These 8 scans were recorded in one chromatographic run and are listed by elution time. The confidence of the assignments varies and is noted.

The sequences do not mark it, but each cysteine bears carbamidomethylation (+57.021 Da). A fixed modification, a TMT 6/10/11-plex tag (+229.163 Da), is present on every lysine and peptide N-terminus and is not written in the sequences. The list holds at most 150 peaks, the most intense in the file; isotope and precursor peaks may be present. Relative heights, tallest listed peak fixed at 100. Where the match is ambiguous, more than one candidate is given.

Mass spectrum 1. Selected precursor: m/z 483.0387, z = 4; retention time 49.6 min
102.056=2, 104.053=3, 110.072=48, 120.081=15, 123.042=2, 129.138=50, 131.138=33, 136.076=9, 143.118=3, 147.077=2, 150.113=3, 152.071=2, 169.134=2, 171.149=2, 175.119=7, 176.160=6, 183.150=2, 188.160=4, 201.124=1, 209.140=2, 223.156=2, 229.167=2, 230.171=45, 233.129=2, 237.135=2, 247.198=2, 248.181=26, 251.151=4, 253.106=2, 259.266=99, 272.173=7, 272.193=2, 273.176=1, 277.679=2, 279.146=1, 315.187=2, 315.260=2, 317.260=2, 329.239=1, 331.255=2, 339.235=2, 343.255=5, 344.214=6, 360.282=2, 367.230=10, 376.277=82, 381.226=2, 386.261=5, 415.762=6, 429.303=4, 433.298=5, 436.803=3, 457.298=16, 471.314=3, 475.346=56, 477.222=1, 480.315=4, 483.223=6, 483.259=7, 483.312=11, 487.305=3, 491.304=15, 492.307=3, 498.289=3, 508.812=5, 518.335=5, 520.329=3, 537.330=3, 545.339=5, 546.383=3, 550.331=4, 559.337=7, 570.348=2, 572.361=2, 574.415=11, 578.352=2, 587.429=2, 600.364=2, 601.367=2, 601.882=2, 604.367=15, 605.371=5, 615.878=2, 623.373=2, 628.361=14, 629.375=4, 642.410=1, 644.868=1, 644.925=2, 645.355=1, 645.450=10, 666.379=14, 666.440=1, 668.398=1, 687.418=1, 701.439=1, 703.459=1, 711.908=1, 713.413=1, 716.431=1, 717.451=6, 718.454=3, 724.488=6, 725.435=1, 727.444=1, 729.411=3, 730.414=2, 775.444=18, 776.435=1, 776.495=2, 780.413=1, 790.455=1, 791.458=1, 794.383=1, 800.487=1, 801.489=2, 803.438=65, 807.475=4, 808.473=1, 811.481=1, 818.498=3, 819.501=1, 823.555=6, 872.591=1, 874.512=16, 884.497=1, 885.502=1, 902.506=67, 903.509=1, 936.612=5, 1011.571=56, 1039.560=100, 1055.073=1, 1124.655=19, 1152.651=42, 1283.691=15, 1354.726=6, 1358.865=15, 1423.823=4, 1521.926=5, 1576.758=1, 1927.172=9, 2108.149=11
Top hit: HIGEHVHLMAVVK with an M+1 precursor [confident]
Calculated mass: 1927.1232 Da
Explained intensity: 60%
Source protein: Alanine racemase 1 (alr1, P10725)
Precursor neutral mass: 1928.126 Da (M+1 peak)
Annotated peaks: E immonium 102.056, M immonium 104.053, H immonium 110.072, reporter ion 129.138, reporter ion 131.138, int HV-28 209.140, int HL-28 223.156, tag ion 230.171, int HV 237.135, int HL 251.151, a(1) 339.235, b(1) 367.230, y(1) 376.277, y(2) 475.346, b(2) 480.315, y(3) 574.415, y(9)-17^2+ 623.373, y(4) 645.450, b(4) 666.379, a(5) 775.444, y(5) 776.495, b(5) 803.438, a(6) 874.512, b(6)-18 884.497, b(6)-18 isotope 885.502, b(6) 902.506, b(6) isotope 903.509, a(7) 1011.571, b(7) 1039.560, a(8) 1124.655, b(8) 1152.651, b(9) 1283.691, b(10) 1354.726

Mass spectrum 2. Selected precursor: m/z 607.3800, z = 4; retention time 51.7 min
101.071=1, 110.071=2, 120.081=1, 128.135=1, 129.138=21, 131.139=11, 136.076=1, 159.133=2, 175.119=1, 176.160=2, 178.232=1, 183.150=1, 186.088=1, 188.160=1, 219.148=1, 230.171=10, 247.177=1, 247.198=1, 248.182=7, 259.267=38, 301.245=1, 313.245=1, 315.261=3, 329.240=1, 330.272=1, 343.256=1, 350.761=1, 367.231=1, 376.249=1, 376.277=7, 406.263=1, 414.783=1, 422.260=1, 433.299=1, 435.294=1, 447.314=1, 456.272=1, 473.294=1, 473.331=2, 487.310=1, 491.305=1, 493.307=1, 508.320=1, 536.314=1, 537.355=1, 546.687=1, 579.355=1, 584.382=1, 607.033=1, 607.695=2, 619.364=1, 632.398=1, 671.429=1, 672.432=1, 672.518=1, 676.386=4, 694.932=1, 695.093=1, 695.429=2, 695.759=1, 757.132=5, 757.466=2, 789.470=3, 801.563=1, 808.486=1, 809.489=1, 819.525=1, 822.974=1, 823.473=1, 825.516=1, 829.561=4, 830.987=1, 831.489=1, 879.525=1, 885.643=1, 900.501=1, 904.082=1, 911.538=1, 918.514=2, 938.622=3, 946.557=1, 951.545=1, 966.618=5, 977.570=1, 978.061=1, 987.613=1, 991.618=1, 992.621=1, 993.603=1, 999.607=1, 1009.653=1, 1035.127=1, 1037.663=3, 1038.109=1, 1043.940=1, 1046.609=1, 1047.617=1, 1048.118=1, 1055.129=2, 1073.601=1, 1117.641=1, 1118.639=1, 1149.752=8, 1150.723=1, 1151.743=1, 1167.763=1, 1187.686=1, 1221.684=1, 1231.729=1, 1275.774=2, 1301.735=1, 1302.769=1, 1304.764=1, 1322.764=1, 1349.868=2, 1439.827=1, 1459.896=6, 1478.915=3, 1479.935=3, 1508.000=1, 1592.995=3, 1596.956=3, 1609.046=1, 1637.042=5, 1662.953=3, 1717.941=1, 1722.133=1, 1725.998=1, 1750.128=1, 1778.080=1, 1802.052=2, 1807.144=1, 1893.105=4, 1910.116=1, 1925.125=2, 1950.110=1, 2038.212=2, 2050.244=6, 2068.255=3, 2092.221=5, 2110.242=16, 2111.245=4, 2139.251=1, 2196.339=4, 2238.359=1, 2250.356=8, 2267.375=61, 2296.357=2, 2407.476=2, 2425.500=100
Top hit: IKEHALKELGQDK with an M+1 precursor [confident]
Calculated mass: 2424.4876 Da
Explained intensity: 47%
Source protein: Phosphoenolpyruvate-protein phosphotransferase (ptsI, P08838)
Precursor neutral mass: 2425.491 Da (M+1 peak)
Annotated peaks: Q immonium 101.071, H immonium 110.071, reporter ion 128.135, reporter ion 129.138, reporter ion 131.139, tag ion 230.171, a(1) 315.261, b(1) 343.256, b(2)^2+ 350.761, y(1) 376.277, y(2)-18 473.294, y(2) 491.305, y(3) 619.364, a(2) 672.518, y(4) 676.386, y(8)^2+ 694.932, y(12)^3+ 695.093, y(12)^3+ isotope 695.429, y(12)^3+ 2nd isotope 695.759, y(5) 789.470, a(3) 801.563, b(3) 829.561, y(6)-18 900.501, b(10)^2+ 904.082, y(6) 918.514, a(4) 938.622, b(4) 966.618, b(5) 1037.663, y(7) 1275.774, y(9) 1459.896, b(7) 1508.000, y(10) 1596.956, a(8) 1609.046, b(8) 1637.042, a(9) 1722.133, y(11) 1725.998, b(9) 1750.128, b(10) 1807.144, b(12) 2050.244, prec 2425.500

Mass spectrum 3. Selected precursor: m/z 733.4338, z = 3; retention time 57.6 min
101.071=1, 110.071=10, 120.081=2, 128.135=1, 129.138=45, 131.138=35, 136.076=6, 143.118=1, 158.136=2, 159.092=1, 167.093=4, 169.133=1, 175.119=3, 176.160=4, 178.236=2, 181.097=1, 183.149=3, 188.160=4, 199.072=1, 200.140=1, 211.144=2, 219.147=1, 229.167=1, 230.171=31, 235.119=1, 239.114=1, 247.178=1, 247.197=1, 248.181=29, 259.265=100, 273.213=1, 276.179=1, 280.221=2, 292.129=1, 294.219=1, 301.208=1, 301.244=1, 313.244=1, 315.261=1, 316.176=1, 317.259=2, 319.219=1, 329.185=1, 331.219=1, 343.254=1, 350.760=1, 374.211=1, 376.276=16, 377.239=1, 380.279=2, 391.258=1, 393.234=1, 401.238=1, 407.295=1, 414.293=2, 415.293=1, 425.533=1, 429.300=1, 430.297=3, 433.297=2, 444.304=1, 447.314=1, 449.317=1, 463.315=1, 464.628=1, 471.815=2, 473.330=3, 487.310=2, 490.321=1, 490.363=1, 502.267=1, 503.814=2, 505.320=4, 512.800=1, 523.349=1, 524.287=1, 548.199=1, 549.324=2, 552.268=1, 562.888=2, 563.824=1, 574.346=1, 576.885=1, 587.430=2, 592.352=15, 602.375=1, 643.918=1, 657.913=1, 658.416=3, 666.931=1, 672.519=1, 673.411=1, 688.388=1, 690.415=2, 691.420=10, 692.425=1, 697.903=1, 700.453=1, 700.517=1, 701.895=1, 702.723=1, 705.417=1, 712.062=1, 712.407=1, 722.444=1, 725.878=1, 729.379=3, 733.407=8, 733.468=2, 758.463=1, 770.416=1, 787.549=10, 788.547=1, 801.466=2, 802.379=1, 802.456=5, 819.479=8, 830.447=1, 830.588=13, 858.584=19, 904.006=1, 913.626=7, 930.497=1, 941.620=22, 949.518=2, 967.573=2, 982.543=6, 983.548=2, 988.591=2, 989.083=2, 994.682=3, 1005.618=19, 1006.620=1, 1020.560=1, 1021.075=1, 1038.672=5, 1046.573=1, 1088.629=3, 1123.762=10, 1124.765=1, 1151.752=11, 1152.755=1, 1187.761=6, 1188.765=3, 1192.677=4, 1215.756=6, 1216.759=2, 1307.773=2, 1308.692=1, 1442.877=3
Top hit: KLSAM[+15.9949]PLYQVSEK with an M+1 precursor [confident]
Calculated mass: 2196.2797 Da
Explained intensity: 52%
Source protein: Stage V sporulation protein AA (spoVAA, P40866)
Precursor neutral mass: 2197.280 Da (M+1 peak)
Annotated peaks: Q immonium 101.071, reporter ion 128.135, reporter ion 129.138, reporter ion 131.138, Y immonium 136.076, tag ion 230.171, b(1)^2+ 294.219, b(2)^2+ 350.760, int PLY 374.211, y(1) 376.276, y(5)-18^2+ 401.238, y(2)-18 487.310, int PLYQ 502.267, y(2) 505.320, y(3)-18 574.346, b(1) 587.430, y(3) 592.352, a(2) 672.519, y(4)-18 673.411, y(4) 691.420, y(4) isotope 692.425, b(2) 700.517, b(3) 787.549, b(3) isotope 788.547, y(5)-18 801.466, y(5)-17 802.456, y(5) 819.479, a(4) 830.588, b(4) 858.584, b(5)-64 941.620, y(6) 982.543, y(6) isotope 983.548, b(5)-17 988.591, b(5) 1005.618, b(5) isotope 1006.620, b(6)-64 1038.672, b(7)-64 1151.752, b(7)-64 isotope 1152.755, a(7) 1187.761, a(7) isotope 1188.765, y(8) 1192.677, b(7) 1215.756, b(7) isotope 1216.759, b(9)-64 1442.877

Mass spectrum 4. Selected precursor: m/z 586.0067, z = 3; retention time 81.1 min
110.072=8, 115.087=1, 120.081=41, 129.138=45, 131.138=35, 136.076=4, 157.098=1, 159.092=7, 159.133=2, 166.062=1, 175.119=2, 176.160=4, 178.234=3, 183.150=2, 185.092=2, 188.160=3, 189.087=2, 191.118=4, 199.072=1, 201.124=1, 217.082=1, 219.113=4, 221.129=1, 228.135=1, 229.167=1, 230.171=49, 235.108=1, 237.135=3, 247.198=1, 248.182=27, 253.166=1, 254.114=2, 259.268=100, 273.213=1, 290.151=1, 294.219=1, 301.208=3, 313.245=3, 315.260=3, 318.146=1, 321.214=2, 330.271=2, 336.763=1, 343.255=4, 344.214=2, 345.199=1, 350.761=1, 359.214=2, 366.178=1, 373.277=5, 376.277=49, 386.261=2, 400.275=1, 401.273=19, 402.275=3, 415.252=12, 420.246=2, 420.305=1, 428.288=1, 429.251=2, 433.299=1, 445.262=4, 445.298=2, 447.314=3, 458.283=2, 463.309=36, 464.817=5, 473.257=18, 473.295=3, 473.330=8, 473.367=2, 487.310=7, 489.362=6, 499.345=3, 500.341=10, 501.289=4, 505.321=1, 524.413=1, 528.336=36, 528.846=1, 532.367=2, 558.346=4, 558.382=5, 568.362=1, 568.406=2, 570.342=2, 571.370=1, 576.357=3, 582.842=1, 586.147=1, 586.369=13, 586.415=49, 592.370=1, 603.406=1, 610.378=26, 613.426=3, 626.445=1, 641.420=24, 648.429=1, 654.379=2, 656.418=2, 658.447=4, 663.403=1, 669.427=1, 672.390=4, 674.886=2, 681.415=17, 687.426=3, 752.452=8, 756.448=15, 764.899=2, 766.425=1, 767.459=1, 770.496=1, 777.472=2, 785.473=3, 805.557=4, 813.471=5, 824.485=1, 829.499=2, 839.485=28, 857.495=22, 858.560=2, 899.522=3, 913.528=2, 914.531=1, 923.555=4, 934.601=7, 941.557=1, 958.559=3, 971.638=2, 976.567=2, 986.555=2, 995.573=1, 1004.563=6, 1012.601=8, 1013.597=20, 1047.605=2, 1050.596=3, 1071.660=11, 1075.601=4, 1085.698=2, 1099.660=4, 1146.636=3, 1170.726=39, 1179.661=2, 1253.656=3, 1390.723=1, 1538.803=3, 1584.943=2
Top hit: ANLIN[+0.9840]TFAAFSK [confident]
Calculated mass: 1754.9973 Da
Explained intensity: 48%
Source protein: Putative NAD(P)H nitroreductase YfhC (yfhC, O31571)
Precursor neutral mass: 1754.998 Da
Annotated peaks: F immonium 120.081, reporter ion 129.138, reporter ion 131.138, int N[+0.9840]T-28 189.087, int FA-28 191.118, int N[+0.9840]T-18 199.072, int N[+0.9840]T 217.082, int FA 219.113, int NL 228.135, tag ion 230.171, int FS 235.108, a(1) 273.213, int FAA 290.151, b(1) 301.208, y(1) 376.277, b(2) 415.252, y(2)-18 445.298, y(2) 463.309, a(3) 500.341, b(3) 528.336, y(3)-18 592.370, y(3) 610.378, a(4) 613.426, b(4) 641.420, y(4)-18 663.403, y(4) 681.415, y(5) 752.452, b(5) 756.448, a(6) 829.499, b(6)-18 839.485, b(6) 857.495, y(6) 899.522, a(7) 976.567, b(7)-18 986.555, b(7) 1004.563, a(8) 1047.605, b(8) 1075.601, b(9) 1146.636

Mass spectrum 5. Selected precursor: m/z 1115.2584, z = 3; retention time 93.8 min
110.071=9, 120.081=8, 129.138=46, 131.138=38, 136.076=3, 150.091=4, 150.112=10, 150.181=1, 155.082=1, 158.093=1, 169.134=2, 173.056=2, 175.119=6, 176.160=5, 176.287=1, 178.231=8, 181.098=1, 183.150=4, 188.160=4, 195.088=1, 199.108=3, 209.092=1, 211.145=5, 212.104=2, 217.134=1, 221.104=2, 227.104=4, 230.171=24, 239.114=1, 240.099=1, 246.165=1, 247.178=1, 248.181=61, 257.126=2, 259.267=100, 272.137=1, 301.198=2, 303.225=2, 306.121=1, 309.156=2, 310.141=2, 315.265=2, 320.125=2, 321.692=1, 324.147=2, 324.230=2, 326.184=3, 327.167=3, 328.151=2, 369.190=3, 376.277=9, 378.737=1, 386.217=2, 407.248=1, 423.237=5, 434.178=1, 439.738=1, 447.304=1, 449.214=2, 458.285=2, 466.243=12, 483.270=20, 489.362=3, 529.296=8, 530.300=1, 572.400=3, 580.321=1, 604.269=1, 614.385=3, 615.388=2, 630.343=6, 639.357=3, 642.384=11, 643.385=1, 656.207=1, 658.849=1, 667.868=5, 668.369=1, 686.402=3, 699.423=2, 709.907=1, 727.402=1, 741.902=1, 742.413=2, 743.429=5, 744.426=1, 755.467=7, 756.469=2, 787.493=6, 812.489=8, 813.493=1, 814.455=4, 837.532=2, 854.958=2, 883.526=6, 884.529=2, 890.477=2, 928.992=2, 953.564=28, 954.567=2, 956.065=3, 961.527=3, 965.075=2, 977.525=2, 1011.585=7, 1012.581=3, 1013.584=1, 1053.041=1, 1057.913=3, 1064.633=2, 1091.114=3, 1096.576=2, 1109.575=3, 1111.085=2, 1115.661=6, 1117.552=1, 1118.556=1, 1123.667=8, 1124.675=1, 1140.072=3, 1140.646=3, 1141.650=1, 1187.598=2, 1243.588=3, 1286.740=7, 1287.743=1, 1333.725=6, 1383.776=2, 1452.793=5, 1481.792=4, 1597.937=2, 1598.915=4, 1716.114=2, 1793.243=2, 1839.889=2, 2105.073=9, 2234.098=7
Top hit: GAGNLLGAQQHGFIDSVGFDLYSQM[+15.9949]LK with an M+3 precursor [probable]
Calculated mass: 3339.7327 Da
Explained intensity: 32%
Source protein: Transcription-repair-coupling factor (mfd, P37474)
Precursor neutral mass: 3342.753 Da (M+3 peak)
Annotated peaks: H immonium 110.071, F immonium 120.081, reporter ion 129.138, reporter ion 131.138, Y immonium 136.076, tag ion 230.171, y(1) 376.277, y(2) 489.362, b(4) 529.296, b(4) isotope 530.300, y(3)-64 572.400, a(5) 614.385, a(5) isotope 615.388, b(11)-17^2+ 630.343, b(5) 642.384, b(5) isotope 643.385, b(12)-17^2+ 658.849, b(6) 755.467, b(6) isotope 756.469, y(5)-64 787.493, b(7) 812.489, b(7) isotope 813.493, b(15)^2+ 854.958, b(8) 883.526, b(8) isotope 884.529, b(9) 1011.585, b(9) isotope 1012.581, b(9) 2nd isotope 1013.584, b(12) 1333.725

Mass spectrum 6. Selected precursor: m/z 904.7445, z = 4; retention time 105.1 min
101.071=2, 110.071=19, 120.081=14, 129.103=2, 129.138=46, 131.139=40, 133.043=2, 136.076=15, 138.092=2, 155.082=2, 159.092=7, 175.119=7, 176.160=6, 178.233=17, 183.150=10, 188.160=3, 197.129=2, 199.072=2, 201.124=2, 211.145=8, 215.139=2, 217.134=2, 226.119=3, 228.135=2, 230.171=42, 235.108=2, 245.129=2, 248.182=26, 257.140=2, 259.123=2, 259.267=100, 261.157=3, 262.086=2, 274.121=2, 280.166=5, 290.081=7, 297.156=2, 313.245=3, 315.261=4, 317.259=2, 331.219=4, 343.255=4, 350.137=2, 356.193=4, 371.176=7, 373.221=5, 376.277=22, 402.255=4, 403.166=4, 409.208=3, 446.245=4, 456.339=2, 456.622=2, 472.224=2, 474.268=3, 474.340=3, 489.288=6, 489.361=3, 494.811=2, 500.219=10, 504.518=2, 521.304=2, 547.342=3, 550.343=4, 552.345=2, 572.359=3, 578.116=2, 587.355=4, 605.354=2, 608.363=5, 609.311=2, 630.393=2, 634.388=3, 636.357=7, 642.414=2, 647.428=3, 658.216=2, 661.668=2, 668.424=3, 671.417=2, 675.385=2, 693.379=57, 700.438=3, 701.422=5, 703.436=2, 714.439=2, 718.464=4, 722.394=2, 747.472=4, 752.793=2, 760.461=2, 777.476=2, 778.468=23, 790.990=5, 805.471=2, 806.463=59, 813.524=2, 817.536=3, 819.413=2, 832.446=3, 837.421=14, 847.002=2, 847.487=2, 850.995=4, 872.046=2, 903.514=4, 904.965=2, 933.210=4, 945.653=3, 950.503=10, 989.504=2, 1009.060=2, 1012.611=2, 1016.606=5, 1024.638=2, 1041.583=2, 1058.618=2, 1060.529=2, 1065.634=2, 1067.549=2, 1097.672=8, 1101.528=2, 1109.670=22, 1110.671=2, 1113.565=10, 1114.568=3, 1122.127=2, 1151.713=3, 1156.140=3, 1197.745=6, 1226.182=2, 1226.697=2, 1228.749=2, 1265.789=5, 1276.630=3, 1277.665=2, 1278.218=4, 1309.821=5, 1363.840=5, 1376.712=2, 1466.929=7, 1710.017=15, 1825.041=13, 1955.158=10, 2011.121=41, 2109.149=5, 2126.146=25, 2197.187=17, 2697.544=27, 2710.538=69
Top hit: TASFGIPLCELADWDENKPQALILTPTR with an M+1 precursor [possible]; TASFGIPLCELAN[+0.9840]WDENKPQALILTPTR with an M+1 precursor [unlikely]; TASFGIPLCELANWDENKPQALILTPTR with an M+2 precursor [unlikely]
Precursor neutral mass: 3614.949 Da (M+1 peak)
Annotated peaks for the first candidate: Q immonium 101.071, F immonium 120.081, reporter ion 129.138, reporter ion 131.139, C(cam) immonium 133.043, W immonium 159.092, y(1) 175.119, tag ion 230.171, int PQA 297.156, b(1) 331.219, y(3)-17 356.193, int PLC 371.176, y(3) 373.221, b(2) 402.255, int LCE 403.166, y(4) 474.268, b(3) 489.288, int PLCE 500.219, y(5) 587.355, a(4) 608.363, b(4) 636.357, b(5) 693.379, y(6) 700.438, a(6) 778.468, y(12)^2+ 790.990, b(6) 806.463, y(7) 813.524, y(13)-17^2+ 847.002, y(9) 1012.611, b(8) 1016.606, y(10) 1109.670, y(10) isotope 1110.671, y(11) 1466.929, y(13) 1710.017, y(14) 1825.041, y(15) 2011.121, y(16) 2126.146, y(17) 2197.187

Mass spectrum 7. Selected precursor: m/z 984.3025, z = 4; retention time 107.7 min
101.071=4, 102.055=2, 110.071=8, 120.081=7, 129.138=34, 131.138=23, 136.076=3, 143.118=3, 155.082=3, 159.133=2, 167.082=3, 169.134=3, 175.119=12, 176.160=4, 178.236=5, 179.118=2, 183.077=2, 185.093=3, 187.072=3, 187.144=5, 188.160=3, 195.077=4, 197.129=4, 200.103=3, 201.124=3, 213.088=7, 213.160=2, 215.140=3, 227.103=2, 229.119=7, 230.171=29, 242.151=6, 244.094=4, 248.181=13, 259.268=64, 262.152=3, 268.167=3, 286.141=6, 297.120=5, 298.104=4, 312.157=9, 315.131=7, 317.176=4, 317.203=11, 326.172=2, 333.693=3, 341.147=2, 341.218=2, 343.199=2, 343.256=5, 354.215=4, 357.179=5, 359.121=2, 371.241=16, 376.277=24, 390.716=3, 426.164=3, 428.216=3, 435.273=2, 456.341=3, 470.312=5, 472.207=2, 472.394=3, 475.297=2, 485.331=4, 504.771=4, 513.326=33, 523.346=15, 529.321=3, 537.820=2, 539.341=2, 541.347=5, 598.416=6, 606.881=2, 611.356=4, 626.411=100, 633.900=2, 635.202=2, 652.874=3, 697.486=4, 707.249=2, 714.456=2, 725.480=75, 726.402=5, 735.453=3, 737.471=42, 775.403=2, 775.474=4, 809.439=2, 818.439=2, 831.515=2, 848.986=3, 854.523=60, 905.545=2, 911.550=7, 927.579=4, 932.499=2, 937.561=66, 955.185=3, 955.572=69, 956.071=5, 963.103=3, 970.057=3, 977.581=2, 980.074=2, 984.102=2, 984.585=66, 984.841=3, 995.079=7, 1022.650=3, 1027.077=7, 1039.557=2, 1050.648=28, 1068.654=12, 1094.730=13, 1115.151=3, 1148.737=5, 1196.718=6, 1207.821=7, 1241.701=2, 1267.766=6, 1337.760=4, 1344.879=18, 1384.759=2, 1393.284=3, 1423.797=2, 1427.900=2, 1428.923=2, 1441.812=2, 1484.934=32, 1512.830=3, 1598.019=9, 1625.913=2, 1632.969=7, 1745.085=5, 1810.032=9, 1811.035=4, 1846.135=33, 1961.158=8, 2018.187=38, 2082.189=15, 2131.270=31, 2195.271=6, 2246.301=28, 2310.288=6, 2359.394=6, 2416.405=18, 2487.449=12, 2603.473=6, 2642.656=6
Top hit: SPVLVETIQADAGIDIGDTFIGM[+15.9949]HLKPVAVPVR with an M+1 precursor [confident]
Calculated mass: 3932.1851 Da
Explained intensity: 69%
Source protein: UPF0340 protein YwlG (ywlG, P39157)
Precursor neutral mass: 3933.181 Da (M+1 peak)
Annotated peaks: Q immonium 101.071, E immonium 102.055, H immonium 110.071, F immonium 120.081, reporter ion 129.138, reporter ion 131.138, int PV-28 169.134, y(1) 175.119, int AD 187.072, int TI-28 187.144, int PV 197.129, int QA 200.103, int VE-28 201.124, int VL 213.160, int TI 215.140, int VE 229.119, tag ion 230.171, int IQ 242.151, int DAG 244.094, int PVA 268.167, int GID 286.141, int QAD 315.131, b(1) 317.203, int TIQ 343.199, y(3)-17 354.215, int DAGI 357.179, y(3) 371.241, int IQAD 428.216, y(4) 470.312, a(3) 485.331, b(3) 513.326, y(5) 541.347, a(4) 598.416, b(4) 626.411, a(5) 697.486, b(5) 725.480, y(7) 737.471, y(13)^2+ 831.515, b(6) 854.523, a(7) 927.579, b(7)-18 937.561, b(7) 955.572, b(8)-18 1050.648, b(8) 1068.654, y(8) 1094.730, b(9) 1196.718, y(9) 1207.821, b(10) 1267.766, y(10) 1344.879, y(12)-64 1484.934, y(13)-64 1598.019, y(14)-64 1745.085, y(15)-64 1846.135, y(16)-64 1961.158, y(17)-64 2018.187, y(17) 2082.189, y(18)-64 2131.270, y(18) 2195.271, y(19)-64 2246.301, y(19) 2310.288, y(20)-64 2359.394, y(21)-64 2416.405, y(22)-64 2487.449

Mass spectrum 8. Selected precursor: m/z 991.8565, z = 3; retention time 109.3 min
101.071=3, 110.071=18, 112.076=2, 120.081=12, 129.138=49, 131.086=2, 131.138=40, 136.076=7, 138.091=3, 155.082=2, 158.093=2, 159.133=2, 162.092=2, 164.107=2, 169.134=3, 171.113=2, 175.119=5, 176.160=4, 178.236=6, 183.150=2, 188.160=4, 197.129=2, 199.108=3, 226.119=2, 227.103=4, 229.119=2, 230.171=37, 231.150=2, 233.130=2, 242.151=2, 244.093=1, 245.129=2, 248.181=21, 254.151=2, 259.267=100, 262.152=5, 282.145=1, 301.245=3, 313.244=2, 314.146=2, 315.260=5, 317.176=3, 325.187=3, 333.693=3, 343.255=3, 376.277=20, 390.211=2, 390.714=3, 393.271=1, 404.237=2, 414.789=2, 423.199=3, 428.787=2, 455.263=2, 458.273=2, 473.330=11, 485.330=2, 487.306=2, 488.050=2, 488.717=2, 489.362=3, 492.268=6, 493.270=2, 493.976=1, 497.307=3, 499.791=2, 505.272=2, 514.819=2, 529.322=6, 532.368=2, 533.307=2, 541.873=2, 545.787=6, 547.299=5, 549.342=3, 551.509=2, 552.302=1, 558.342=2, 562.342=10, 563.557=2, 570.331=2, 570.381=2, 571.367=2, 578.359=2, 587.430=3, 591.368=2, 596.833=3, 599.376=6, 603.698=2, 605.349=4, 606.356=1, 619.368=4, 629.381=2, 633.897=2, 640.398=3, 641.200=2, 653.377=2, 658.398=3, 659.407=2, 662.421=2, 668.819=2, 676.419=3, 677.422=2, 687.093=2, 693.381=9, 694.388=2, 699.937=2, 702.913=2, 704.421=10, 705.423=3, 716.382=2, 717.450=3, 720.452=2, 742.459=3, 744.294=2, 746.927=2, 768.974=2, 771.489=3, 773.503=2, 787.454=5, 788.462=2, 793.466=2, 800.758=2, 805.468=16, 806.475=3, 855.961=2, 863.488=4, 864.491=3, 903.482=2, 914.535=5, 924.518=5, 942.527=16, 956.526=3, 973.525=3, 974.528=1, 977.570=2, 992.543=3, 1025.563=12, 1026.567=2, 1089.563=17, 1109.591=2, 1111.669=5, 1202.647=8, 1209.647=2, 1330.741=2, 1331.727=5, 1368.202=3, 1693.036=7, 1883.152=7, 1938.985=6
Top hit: FDLVTHM[+15.9949]IYEFPELQGIMGEK with an M+2 precursor [confident]
Calculated mass: 2970.5277 Da
Explained intensity: 43%
Source protein: Glycine--tRNA ligase beta subunit (glyS, P54381)
Precursor neutral mass: 2972.548 Da (M+2 peak)
Annotated peaks: Q immonium 101.071, H immonium 110.071, F immonium 120.081, reporter ion 129.138, reporter ion 131.138, Y immonium 136.076, tag ion 230.171, y(1) 376.277, y(2)-18 487.306, b(2) 492.268, b(2) isotope 493.270, y(3) 562.342, b(3) 605.349, b(3) isotope 606.356, y(4) 693.381, y(4) isotope 694.388, b(4) 704.421, b(4) isotope 705.423, b(5)-18 787.454, b(5)-18 isotope 788.462, b(5) 805.468, b(5) isotope 806.475, y(6) 863.488, y(6) isotope 864.491, a(6) 914.535, b(6)-18 924.518, b(6) 942.527, b(7)-64 1025.563, b(7)-64 isotope 1026.567, b(7) 1089.563, b(8) 1202.647

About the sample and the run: The analysed material came from Bacillus subtilis PY79. Sample details: strain: PY79; material: mature spores; extract: high pH reversed-phase peptide fraction; fraction: 6. Digestion of the proteins employed trypsin. The peptides were measured on Orbitrap Fusion.